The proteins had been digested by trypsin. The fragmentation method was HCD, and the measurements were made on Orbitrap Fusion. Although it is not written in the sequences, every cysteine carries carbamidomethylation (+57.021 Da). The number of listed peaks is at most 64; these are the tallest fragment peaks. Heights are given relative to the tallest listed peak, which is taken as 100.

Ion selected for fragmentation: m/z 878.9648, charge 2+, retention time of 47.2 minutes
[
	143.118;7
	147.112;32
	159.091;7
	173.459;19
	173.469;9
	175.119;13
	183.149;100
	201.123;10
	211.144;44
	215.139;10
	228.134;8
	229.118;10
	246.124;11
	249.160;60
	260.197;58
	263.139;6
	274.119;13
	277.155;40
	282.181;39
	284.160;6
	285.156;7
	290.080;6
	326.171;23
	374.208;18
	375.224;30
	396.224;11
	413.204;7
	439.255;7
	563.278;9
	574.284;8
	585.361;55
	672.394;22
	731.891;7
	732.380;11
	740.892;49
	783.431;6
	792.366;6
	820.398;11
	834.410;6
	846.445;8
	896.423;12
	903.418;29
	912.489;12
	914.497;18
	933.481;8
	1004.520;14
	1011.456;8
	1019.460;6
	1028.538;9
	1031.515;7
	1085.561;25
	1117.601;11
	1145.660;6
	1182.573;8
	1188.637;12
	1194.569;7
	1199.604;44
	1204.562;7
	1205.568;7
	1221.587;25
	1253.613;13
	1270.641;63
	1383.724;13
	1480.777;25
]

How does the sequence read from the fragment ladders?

The precursor is at m/z 878.9648, its charge is 2+, and its neutral mass is 1755.915 Da.

With water plus a proton (19.018) as the starting point, the y ladder from the C-terminus reads:
y1 147.112: +128.094 = K
y2 260.197: +113.085 = L/I
y3 375.224: +115.027 = D
y5 585.361: +210.137 = a gap (could be L/I + P, in either order)
y6 672.394: +87.033 = S
y8 914.497: +242.103 = a gap (could be N + Q, in either order)
y9 1028.538: +114.041 = N
y10 1085.561: +57.023 = G
y11 1199.604: +114.043 = N
y12 1270.641: +71.037 = A
y13 1383.724: +113.083 = L/I
y14 1480.777: +97.053 = P
Last y -> MH+ (whole peptide): 276.15 = a gap (could be L/I + Y, in either order)

b-ion series, N-terminus onward, starting at 1.007 (a proton):
b2 277.155: +276.148 = a gap (could be L/I + Y, in either order)
b3 374.208: +97.053 = P

These steps get as far as [276.148]PLANGN[242.103]S[210.137]DLK, leaving the gaps open. L is written for L/I.

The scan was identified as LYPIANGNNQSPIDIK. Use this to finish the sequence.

LY weighs 276.147, for the gap of 276.148.
NQ weighs 242.102, for the gap of 242.103.
PI weighs 210.137, for the gap of 210.137.
Its calculated mass is 1755.916 Da, and the precursor gives 1755.915.

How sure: confident, 99%
Ions assigned:
y1	147.112
int. PI-28	183.149
int. ID-28	201.123
int. PI	211.144
int. ID	229.118
a2	249.160
y2	260.197
b2	277.155
int. PIA	282.181
int. PID	326.171
b3	374.208
y3	375.224
int. PIAN	396.224
int. SPID	413.204
int. PIDI	439.255
y5	585.361
y6	672.394
y14-18(2+)	731.891
y14-17(2+)	732.380
y14(2+)	740.892
y7-17	783.431
y8	914.497
y9	1028.538
y10	1085.561
y11-17	1182.573
y11	1199.604
y12-17	1253.613
y12	1270.641
y13	1383.724
y14	1480.777